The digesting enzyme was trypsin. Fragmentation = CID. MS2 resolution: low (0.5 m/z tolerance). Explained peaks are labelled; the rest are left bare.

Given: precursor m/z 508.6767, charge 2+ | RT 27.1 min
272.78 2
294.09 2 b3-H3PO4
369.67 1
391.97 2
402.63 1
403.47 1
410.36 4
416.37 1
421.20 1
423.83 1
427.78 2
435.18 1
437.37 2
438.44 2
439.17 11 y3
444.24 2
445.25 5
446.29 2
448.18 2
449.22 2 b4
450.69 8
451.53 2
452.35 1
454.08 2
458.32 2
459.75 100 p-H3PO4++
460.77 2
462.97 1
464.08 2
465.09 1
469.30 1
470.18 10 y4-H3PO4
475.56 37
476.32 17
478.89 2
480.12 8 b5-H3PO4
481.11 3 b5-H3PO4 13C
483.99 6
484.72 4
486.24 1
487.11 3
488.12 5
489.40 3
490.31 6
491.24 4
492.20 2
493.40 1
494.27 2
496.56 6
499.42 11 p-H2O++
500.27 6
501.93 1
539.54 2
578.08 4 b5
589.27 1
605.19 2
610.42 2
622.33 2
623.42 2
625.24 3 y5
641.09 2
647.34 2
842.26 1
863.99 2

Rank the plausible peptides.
{"(pyro)-QS(ph)LGES(ph)PR": "95%"}